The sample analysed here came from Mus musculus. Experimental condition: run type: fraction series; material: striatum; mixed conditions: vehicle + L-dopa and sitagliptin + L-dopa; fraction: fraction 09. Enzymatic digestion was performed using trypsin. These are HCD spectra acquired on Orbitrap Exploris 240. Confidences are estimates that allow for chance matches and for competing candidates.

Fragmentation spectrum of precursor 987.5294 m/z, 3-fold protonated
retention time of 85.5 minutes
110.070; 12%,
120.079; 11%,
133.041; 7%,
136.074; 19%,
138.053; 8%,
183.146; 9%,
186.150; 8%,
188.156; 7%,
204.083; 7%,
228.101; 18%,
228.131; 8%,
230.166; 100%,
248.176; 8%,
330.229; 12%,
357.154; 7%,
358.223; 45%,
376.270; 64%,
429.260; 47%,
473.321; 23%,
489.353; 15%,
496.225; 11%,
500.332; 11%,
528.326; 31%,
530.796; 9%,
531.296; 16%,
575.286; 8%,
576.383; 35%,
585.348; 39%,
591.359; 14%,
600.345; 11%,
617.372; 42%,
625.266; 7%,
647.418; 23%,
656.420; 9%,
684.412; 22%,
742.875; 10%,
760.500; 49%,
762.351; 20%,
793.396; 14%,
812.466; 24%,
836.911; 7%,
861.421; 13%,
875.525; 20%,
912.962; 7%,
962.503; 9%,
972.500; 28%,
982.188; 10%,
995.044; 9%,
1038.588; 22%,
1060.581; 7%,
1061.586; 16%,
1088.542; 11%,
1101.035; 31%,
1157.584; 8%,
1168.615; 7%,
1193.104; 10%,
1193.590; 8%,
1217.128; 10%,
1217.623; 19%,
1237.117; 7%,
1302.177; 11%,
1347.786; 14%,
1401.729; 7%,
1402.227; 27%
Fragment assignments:
376.270: y1 +K[+229.1629]
489.353: y2 +L
576.383: y3 +S
647.418: y4 +A
760.500: y5 +L
875.525: y6 +D
1038.588: y7 +Y
1347.786: y10 +PLV
995.044: y15++
1217.128: y19++
1302.177: y21++ +AV
358.223: b1 +[+229.1629]-Q
429.260: b2 +A
528.326: b3 +V
585.348: b4 +G
684.412: b5 +V
812.466: b6 +Q
972.500: b7 +C[+57.0215]
1168.615: b9 +PV
742.875: b11++ +C[+57.0215]R
1101.035: b17++
1157.584: b18++ +L
1193.104: b19++ +A
330.229: a1
500.332: a3
656.420: a5
228.131: int VQ
357.154: int C[+57.0215]PV
133.041: imm C(cam)
136.074: imm Y
230.166: tag ion
1217.623: y19++ isotope
Candidate: [+229.1629]-QAVGVQC[+57.0215]PVC[+57.0215]REPLVYDLASLK[+229.1629] 99%
Elemental formula: C125[13C]8H220N32[15N]2O37S2 | Theoretical neutral mass: 2959.6029 Da | Taxon: Mus musculus | Observed mass: 2959.566 Da | Stretches of unproven order: P8-V9, C10-R11, P13-V15